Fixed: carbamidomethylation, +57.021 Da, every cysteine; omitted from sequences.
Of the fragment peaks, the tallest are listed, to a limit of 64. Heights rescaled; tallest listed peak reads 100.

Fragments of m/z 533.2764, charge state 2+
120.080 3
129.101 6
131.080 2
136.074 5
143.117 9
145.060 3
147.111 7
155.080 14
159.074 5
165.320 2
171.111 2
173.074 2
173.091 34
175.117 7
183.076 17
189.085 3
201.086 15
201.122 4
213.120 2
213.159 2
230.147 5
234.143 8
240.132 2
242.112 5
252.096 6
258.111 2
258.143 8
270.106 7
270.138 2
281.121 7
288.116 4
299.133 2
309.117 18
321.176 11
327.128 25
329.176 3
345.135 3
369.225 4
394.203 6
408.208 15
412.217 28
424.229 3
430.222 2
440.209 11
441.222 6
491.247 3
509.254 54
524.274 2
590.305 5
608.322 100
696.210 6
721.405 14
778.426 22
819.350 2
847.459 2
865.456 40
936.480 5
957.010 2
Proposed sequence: EASGIVTSSSK (confidence 0.99)
Error: +3.1 ppm | Explained intensity: 75% | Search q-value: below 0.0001
Peak assignments: 129.101: y1-H2O, 131.080: internal-AS-CO, 143.117: internal-GI-CO, 145.060: internal-SG, 147.111: y1, 159.074: internal-AS, 171.111: internal-GI, 173.091: a2, 183.076: b2-H2O, 189.085: internal-TS, 201.086: b2, 201.122: internal-VT, 213.159: internal-IV, 234.143: y2, 240.132: internal-SGI-H2O, 258.143: internal-SGI, 270.106: b3-H2O, 288.116: b3, 321.176: y3, 327.128: b4-H2O, 345.135: b4, 408.208: y4, 424.229: y9-H2O^2, 440.209: b5-H2O, 491.247: y5-H2O, 509.254: y5, 590.305: y6-H2O, 608.322: y6, 721.405: y7, 778.426: y8, 865.456: y9

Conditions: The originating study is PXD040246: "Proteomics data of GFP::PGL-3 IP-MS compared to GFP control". The sample analysed here came from Caenorhabditis elegans. Sample details: material: embryos; treatment: heat stress (26 °C); extract: GFP-Trap immunoprecipitation. Enzyme used for proteolysis: trypsin. Spectra were recorded on Orbitrap Exploris 480 using HCD fragmentation.